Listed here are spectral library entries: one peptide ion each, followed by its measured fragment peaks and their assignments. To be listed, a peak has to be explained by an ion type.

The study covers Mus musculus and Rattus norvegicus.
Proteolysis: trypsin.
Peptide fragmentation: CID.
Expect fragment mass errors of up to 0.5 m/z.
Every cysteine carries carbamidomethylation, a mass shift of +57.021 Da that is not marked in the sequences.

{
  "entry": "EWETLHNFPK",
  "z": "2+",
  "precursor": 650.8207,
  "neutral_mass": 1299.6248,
  "mzs": [1057.55,1039.42,985.51,892.32,856.40,796.38,755.45,586.29,528.25,505.24,493.37,427.18,391.18,298.04,244.07],
  "intensities": [194,807,483,386,1000,163,877,371,404,674,168,170,318,461,307],
  "label": ["b8","b8-18","y8","b7-18","y7","b6","y6","y9^2","b4-18","y4","y8^2","b3-18","y3","b2-18","y2"]
}
Match confidence: very strong

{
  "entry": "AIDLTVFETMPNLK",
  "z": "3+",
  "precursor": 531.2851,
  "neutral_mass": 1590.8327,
  "mzs": [990.53,972.53,889.55,832.51,814.51,760.54,703.49,695.52,686.51,613.48,602.41,590.43,581.37,561.36,552.42,495.66,490.30,481.38,471.33,445.30,416.67,413.29,300.17,185.10,157.15],
  "intensities": [124,147,89,84,75,40,347,1000,106,135,152,36,85,81,119,98,160,160,926,47,87,60,58,77,59],
  "label": ["b9","b9-18","b8","y7","y7-18","b7","y6","y12-18^2","y6-17","b6","y5","y10^2","y10-18^2","b10^2","b10-18^2","b9^2","y8^2","y8-18^2","y4","b8^2","y7^2","b4","b3","b2","a2"]
}
Match confidence: very strong

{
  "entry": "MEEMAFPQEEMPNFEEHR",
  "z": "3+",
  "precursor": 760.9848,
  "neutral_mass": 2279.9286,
  "mzs": [1075.66,1059.49,1011.14,1002.25,946.63,929.50,928.54,881.04,845.58,831.43,772.05,701.40,700.34,592.17,521.23,390.14,261.00],
  "intensities": [194,40,862,232,468,71,255,637,1000,49,440,43,97,61,43,105,81],
  "label": ["y17^2","y8","y16^2","y16-18^2 or y16-17^2","y15^2","y7 iso1","y7","y14^2","y13^2","y6","y12^2","y5-17 iso1","y5-17","b5","b4","b3","b2"]
}
Match confidence: very strong